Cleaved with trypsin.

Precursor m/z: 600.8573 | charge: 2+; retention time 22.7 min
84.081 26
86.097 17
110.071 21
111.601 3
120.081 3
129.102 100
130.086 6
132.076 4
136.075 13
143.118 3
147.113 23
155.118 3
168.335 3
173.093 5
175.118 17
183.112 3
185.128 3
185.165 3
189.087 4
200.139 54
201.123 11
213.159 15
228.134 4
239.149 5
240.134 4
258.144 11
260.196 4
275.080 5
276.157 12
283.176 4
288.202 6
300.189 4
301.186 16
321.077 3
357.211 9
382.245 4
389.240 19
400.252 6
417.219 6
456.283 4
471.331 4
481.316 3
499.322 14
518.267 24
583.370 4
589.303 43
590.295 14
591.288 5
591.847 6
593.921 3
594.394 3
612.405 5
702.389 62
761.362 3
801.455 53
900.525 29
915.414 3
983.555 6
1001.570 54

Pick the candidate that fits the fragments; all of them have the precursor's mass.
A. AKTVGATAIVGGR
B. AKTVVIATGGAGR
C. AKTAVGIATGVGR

AKTVVIATGGAGR, choice B. b and y ion matches: 7 for A, 13 for B and 5 for C.

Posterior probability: 0.99
Fragment matches: 702.389 (y8); 200.139 (b2); 1001.570 (y11); 801.455 (y9); 589.303 (y7); 900.525 (y10); 84.081 (K-NH3 immonium); 518.267 (y6); 175.118 (y1); 86.097 (L/I immonium); 301.186 (b3); 213.159 (internal VI); 499.322 (b5); 201.123 (internal TV); 417.219 (y5); 400.252 (b4); 983.555 (y11-H2O); 591.847 (precursor-H2O^2); 173.093 (internal AT); 612.405 (b6); 471.331 (a5); 382.245 (b4-H2O); 283.176 (b3-H2O); 300.189 (internal TVV); 594.394 (b6-H2O); 183.112 (b2-NH3); 185.128 (internal IA); 481.316 (b5-H2O); 185.165 (internal VI-CO)